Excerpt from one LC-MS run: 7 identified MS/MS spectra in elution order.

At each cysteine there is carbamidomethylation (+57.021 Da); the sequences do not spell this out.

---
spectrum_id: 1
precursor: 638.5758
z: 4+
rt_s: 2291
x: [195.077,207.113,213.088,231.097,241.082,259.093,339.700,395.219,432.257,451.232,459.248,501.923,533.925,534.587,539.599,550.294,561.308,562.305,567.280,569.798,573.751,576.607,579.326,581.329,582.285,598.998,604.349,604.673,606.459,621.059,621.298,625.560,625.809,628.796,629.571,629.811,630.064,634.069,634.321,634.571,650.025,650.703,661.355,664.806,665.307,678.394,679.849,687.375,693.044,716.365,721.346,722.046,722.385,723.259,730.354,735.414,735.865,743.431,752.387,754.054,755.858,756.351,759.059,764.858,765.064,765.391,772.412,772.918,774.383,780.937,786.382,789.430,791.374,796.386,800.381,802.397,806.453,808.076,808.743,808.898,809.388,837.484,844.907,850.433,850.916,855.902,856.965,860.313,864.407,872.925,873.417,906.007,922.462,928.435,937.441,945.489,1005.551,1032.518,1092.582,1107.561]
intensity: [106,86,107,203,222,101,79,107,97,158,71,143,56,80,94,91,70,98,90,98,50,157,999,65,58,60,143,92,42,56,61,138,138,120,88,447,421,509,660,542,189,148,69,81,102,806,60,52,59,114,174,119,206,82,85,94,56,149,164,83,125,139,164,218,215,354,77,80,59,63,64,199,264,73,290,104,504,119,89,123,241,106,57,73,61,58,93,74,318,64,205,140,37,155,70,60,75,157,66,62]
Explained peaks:
  432.26 y3 +REK
  579.33 y4 +F
  678.39 y5 +V
  339.70 y5 2+
  806.45 y6 +Q
  1005.55 y8 +AQ
  1092.58 y9 +S
  780.94 y13 2+
  837.48 y14 2+ +L
  906.01 y15 2+ +H
  604.35 y15 3+
  650.03 y16 3+ +H
  693.04 y17 3+ +E
  722.05 y18 3+ +S
  765.06 y19 3+ +E
  808.08 y20 3+ +E
  259.09 b2 +EE
  730.35 b12 2+
  809.39 b14 2+ +SA
  873.42 b15 2+ +Q
  937.44 b16 2+ +Q
  802.40 b20 3+
  561.31 y4-H2O
  562.31 y4-NH3
  789.43 y6-NH3
  395.22 y6-NH3 2+
  459.25 y7-NH3 2+
  772.41 y13-NH3 2+
  241.08 b2-H2O
  723.26 b6-H2O
  860.31 b7-H2O
  664.81 b11-H2O 2+
  665.31 b11-NH3 2+
  721.35 b12-H2O 2+
  764.86 b13-H2O 2+
  800.38 b14-H2O 2+
  864.41 b15-H2O 2+
  928.44 b16-H2O 2+
  231.10 a2
  634.07 prec-H2O 4+
  634.32 prec-NH3 4+
  634.57 prec-NH3 4+ isotope
  722.39 y18 3+ isotope
  772.92 y13-NH3 2+ isotope
Sequence: EEESEHHLQRAISAQQVFREK
ID confidence: fairly high, 90%
Close rivals: none

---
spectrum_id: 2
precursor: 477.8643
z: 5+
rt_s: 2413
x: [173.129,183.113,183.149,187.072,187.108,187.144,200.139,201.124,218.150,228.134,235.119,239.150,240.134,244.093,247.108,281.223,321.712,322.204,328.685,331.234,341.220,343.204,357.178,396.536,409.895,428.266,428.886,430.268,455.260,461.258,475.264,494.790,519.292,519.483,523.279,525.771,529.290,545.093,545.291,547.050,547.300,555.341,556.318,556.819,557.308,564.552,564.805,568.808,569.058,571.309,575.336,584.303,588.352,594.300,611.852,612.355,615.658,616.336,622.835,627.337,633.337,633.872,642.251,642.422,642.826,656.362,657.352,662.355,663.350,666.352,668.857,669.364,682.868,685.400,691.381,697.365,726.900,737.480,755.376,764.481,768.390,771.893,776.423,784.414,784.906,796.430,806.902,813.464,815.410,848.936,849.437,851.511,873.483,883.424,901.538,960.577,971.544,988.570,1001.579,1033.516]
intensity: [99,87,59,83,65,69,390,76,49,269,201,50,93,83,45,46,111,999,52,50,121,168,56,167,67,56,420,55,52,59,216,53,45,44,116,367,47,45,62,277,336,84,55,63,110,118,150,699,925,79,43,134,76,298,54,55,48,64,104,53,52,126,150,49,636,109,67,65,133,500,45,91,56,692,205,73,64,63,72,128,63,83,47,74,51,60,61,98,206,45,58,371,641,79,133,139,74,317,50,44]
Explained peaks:
  322.20 y6 2+
  525.77 y9 2+ +YED
  594.30 y10 2+ +H
  396.54 y10 3+
  642.83 y11 2+ +P
  428.89 y11 3+
  615.66 y16 3+
  201.12 b2 +LS
  555.34 y5-NH3
  1033.52 y9-NH3
  183.11 b2-H2O
  173.13 a2
  244.09 int(DAG)
  357.18 int(DAGL)
  642.25 int(PHYED)
Sequence: LSALRPIVNHPHYEDAGLRAR
ID confidence: fairly high, 90%
Close rivals: none
Likely interfering peptide: VSDQKPLGSWSVK/3 at m/z 477.59, with b2 187.11, y4 519.29, y6 663.35, y8 873.48, y9 1001.58

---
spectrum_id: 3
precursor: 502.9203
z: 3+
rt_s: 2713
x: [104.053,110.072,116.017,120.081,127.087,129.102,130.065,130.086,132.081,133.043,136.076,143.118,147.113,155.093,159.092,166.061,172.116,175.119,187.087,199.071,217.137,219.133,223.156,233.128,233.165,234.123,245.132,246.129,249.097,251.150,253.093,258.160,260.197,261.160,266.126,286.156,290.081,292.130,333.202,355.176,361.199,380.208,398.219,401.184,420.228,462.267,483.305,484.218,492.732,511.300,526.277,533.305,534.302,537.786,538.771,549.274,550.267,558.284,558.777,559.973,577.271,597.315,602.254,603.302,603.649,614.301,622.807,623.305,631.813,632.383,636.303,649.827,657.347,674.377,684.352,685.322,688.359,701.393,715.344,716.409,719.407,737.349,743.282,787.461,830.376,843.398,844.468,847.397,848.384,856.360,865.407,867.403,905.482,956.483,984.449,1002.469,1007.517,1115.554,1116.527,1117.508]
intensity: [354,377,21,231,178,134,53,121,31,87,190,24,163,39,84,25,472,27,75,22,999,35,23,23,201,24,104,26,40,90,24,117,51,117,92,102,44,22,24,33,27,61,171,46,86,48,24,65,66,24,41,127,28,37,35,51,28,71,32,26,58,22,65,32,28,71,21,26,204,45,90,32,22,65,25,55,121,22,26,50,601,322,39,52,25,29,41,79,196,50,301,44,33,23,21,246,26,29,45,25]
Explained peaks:
  147.11 y1 +K
  260.20 y2 +I
  420.23 y3 +C
  549.27 y4 +E
  636.30 y5 +S
  737.35 y6 +T
  865.41 y7 +Q
  1002.47 y8 +H
  1115.55 y9 +I
  558.28 y9 2+
  631.81 y10 2+ +F
  688.36 y11 2+ +I
  245.13 b2 +MI
  129.10 y1-H2O
  130.09 y1-NH3
  847.40 y7-H2O
  848.38 y7-NH3
  984.45 y8-H2O
  492.73 y8-H2O 2+
  622.81 y10-H2O 2+
  623.31 y10-NH3 2+
  217.14 a2
  223.16 int(IH-CO)
  233.17 int(IF-CO)
  251.15 int(IH)
  261.16 int(IF)
  266.13 int(HQ)
  290.08 int(EC)
  398.22 int(FIH)
  511.30 int(IFIH)
  526.28 int(FIHQ)
  104.05 immonium M
  110.07 immonium H
  120.08 immonium F
  133.04 immonium C(cam)
Sequence: MIFIHQTSECIK
ID confidence: high, 99%
Close rivals: none

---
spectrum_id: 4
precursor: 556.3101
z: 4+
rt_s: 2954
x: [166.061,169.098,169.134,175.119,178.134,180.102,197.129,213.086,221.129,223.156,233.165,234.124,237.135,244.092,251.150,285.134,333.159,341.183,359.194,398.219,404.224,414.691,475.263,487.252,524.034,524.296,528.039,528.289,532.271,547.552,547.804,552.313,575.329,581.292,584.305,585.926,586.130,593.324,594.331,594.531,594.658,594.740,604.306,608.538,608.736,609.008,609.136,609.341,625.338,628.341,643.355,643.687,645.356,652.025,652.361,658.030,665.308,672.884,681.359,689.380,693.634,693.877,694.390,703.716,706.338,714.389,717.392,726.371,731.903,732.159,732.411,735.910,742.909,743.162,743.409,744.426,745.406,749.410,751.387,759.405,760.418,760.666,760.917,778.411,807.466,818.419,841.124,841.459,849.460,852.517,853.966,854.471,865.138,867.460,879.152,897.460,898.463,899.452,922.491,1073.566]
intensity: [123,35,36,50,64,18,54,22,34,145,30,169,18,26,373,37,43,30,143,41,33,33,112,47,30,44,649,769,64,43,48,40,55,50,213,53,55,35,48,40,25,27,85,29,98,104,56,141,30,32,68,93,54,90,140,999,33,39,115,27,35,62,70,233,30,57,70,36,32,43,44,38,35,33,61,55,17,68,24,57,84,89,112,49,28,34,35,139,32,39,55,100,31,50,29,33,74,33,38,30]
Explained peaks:
  175.12 y1 +R
  404.22 y3 +QT
  475.26 y4 +A
  604.31 y5 +E
  717.39 y6 +L
  359.19 y6 2+
  1073.57 y9 +LNE
  735.91 y12 2+ +IQR
  609.01 y15 3+ +TPR
  658.03 y16 3+ +F
  703.72 y17 3+ +H
  528.04 y17 4+
  251.15 b2 +LH
  398.22 b3 +F
  575.33 b9 2+
  853.97 y14-NH3 2+
  223.16 a2
  528.29 y17 4+ isotope
  609.34 y15 3+ isotope
  854.47 y14-NH3 2+ isotope
Sequence: LHFTPRIQRLNELEAQTR
ID confidence: high, 99%
Close rivals: none

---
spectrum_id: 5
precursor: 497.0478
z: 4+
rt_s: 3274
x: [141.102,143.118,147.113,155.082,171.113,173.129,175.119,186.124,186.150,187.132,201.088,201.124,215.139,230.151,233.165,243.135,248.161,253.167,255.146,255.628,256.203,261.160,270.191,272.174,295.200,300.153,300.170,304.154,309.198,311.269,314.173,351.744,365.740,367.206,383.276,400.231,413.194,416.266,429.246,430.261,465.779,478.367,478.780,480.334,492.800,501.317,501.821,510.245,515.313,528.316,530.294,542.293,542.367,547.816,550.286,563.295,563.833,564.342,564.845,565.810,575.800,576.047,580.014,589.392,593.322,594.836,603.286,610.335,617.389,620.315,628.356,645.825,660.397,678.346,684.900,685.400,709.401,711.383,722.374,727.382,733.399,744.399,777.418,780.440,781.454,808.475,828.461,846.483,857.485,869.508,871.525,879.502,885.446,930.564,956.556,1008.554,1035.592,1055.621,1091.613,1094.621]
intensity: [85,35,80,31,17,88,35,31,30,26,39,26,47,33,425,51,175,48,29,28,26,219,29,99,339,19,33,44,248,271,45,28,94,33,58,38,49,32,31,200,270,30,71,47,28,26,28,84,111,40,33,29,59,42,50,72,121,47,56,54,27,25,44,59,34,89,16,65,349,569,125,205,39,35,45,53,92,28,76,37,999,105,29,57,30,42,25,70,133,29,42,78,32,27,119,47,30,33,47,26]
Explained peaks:
  147.11 y1 +K
  248.16 y2 +T
  744.40 y7
  857.49 y8 +I
  429.25 y8 2+
  956.56 y9 +V
  478.78 y9 2+
  1055.62 y10 +V
  528.32 y10 2+
  563.83 y11 2+ +A
  628.36 y12 2+ +E
  684.90 y13 2+ +L
  270.19 b2 +IR
  383.28 b3 +L
  480.33 b4 +P
  617.39 b5 +H
  309.20 b5 2+
  365.74 b6 2+ +L
  430.26 b7 2+ +E
  465.78 b8 2+ +A
  515.31 b9 2+ +V
  564.85 b10 2+ +V
  869.51 b16 2+
  580.01 b16 3+
  230.15 y2-H2O
  253.17 b2-NH3
  589.39 a5
  314.17 int(LEA)
  685.40 y13 2+ isotope
Sequence: IRLPHLEAVVIGRGPETK
ID confidence: high, 99%
Close rivals: none

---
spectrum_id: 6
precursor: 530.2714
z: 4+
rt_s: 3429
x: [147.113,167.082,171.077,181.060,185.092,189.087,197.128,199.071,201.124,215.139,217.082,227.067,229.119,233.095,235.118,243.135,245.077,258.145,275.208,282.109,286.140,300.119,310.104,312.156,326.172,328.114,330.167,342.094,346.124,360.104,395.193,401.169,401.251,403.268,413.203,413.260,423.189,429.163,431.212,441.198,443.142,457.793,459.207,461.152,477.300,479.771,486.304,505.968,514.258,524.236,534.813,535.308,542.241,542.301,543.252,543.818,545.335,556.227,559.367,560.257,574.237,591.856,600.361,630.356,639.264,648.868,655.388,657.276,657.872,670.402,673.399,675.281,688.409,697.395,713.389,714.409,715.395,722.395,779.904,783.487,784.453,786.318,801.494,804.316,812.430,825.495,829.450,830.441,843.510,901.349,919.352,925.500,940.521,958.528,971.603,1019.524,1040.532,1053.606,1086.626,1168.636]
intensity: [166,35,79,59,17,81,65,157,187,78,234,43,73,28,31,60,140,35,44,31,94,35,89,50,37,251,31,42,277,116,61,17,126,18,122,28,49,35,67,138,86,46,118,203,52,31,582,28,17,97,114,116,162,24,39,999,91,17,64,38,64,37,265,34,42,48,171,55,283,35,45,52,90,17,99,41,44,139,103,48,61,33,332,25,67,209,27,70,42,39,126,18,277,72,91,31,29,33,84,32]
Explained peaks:
  147.11 y1 +K
  275.21 y2 +K
  403.27 y4 +GA
  559.37 y5 +R
  688.41 y6 +E
  801.49 y7 +L
  401.25 y7 2+
  457.79 y8 2+ +I
  971.60 y9 +G
  486.30 y9 2+
  1086.63 y10 +D
  543.82 y10 2+
  600.36 y11 2+ +I
  657.87 y12 2+ +D
  722.40 y13 2+ +E
  779.90 y14 2+ +D
  217.08 b2 +ES
  346.12 b3 +E
  459.21 b4 +I
  560.26 b5 +T
  675.28 b6 +D
  919.35 b8 +ED
  670.40 y6-H2O
  783.49 y7-H2O
  477.30 y9-H2O 2+
  534.81 y10-H2O 2+
  535.31 y10-NH3 2+
  648.87 y12-H2O 2+
  713.39 y13-H2O 2+
  199.07 b2-H2O
  328.11 b3-H2O
  441.20 b4-H2O
  542.24 b5-H2O
  657.28 b6-H2O
  786.32 b7-H2O
  901.35 b8-H2O
  189.09 a2
  431.21 a4
  197.13 int(IT-H2O)
  201.12 int(DI-CO)
  215.14 int(IT)
  227.07 int(DE-H2O)
  229.12 int(DI)
  243.14 int(EI)
  245.08 int(DE)
  286.14 int(IDG)
  312.16 int(SEI-H2O)
  330.17 int(SEI)
  342.09 int(DED-H2O)
  360.10 int(DED)
  401.17 int(DIDG)
  413.26 int(RGAK)
  461.15 int(TDED)
Sequence: ESEITDEDIDGILERGAKK
ID confidence: high, 99%
Close rivals: none

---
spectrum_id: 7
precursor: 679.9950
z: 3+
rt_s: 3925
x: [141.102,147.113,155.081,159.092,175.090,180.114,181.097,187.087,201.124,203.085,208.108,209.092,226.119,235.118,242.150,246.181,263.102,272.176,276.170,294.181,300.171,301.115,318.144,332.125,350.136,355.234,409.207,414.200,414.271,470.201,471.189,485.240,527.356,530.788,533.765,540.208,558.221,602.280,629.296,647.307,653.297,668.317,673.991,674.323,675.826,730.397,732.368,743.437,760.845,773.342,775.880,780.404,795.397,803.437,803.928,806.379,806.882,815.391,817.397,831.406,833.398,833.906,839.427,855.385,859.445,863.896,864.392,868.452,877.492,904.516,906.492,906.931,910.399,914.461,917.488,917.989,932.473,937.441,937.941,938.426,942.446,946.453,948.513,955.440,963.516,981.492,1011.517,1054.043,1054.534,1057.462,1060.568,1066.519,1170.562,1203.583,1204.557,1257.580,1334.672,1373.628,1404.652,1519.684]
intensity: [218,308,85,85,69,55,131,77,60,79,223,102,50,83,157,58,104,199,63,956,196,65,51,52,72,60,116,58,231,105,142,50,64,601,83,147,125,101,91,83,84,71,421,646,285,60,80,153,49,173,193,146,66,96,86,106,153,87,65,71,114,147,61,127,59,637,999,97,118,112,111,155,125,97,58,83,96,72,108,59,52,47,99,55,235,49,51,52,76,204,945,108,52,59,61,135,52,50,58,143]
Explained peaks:
  147.11 y1 +K
  294.18 y2 +F
  409.21 y3 +D
  1066.52 y9
  533.77 y9 2+
  1203.58 y10 +H
  675.83 y11 2+ +F
  732.37 y12 2+ +I
  775.88 y13 2+ +S
  833.40 y14 2+ +D
  906.93 y15 2+ +F
  226.12 b2 +QP
  815.39 b14 2+
  276.17 y2-H2O
  946.45 y16-H2O 2+
  208.11 b2-H2O
  209.09 b2-NH3
  470.20 b4-H2O
  471.19 b4-NH3
  558.22 b5-NH3
  817.40 b7-H2O
  806.38 b14-H2O 2+
  806.88 b14-NH3 2+
  863.90 b15-H2O 2+
  864.39 b15-NH3 2+
  937.44 b16-H2O 2+
  673.99 prec-H2O 3+
  674.32 prec-NH3 3+
  201.12 int(SI)
  263.10 int(FD)
  332.13 int(FDS-H2O)
  350.14 int(FDS)
  833.91 y14 2+ isotope
  937.94 b16-H2O 2+ isotope
Sequence: QPFDSIFHSVRAEDDFK
ID confidence: high, 99%
Close rivals: none

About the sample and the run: The sample derives from Homo sapiens. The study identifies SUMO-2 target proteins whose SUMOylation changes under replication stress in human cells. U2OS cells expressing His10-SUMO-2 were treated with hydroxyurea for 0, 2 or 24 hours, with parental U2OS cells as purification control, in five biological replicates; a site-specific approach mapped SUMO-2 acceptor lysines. Experimental condition: strain: U2OS; treatment: hydroxyurea; time: 24 h; extract: His10-SUMO-2 conjugate purification (denaturing). Protein digestion was performed with trypsin. Fragmentation was done with HCD.